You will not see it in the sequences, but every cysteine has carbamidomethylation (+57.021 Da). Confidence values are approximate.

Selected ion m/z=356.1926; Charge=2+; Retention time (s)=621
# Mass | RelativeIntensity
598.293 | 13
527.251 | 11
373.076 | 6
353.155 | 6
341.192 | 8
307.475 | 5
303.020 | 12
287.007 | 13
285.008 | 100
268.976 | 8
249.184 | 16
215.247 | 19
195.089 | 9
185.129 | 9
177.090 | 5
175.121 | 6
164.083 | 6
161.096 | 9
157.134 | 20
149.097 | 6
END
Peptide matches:
* LAADGHK [0.98]
Monoisotopic mass: 710.3711 Da
Precursor mass error: -0.7 ppm
Matched intensity: 21%
Cleavages seen: 3 of 6
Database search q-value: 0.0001
Organism: Mycobacterium tuberculosis
Observed mass: 710.371 Da
Residues whose order the peaks leave open: A3-D4, G5-K7
Fragment annotation: 157.13 is a(2); 185.13 is b(2); 341.19 is y(3); 527.25 is y(5); 598.29 is y(6)

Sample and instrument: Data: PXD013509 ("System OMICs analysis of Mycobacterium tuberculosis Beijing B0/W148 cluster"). Species: Mycobacterium tuberculosis. Proteogenomic and multi-omics characterisation of Mycobacterium tuberculosis strain RUS_B0, a representative of the Beijing B0/W148 cluster, compared with reference strain H37Rv. Label-free proteomics of cultured cells was combined with genome and RNA-seq data to find expression differences, correct gene start sites and identify new genes; the H37Rv proteome came from a separate dataset. Experimental condition: material: cells; medium: Middlebrook 7H9 with OADC; extract: whole-cell lysate, in-gel trypsin digest. Digestion: trypsin. Acquisition instrument: Q Exactive.